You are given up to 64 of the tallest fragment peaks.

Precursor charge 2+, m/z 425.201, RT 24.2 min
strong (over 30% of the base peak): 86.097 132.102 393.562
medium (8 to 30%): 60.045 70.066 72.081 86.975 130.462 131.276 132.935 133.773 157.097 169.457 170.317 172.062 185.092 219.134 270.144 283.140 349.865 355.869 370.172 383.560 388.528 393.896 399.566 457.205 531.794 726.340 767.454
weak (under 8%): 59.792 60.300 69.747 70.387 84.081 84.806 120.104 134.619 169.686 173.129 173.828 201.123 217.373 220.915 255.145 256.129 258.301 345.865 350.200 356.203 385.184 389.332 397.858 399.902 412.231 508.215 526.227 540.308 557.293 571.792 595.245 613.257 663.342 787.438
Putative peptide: SPANSSSSL (confidence 0.99)
Molecular formula: C33H56N10O16 | Explained intensity: 45% | Bond coverage: 6 of 8 | Taxon: Homo sapiens | Precursor neutral mass: 848.387 Da
Assignments: y1 +L = 132.102, y2 +S = 219.134, b2 +SP = 185.092, b3 +A = 256.129, b4 +N = 370.172, b5 +S = 457.205, y2-H2O = 201.123, b6-H2O = 526.227, b7-H2O = 613.257, a1 = 60.045, a2 = 157.097, int. PAN = 283.140, imm(P) = 70.066, imm(L/I) = 86.097

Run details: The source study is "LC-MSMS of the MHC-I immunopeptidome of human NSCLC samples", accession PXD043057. Taxon: Homo sapiens. The spectra come from peptides that were not subjected to protease digestion. For these measurements the instrument was orbitrap.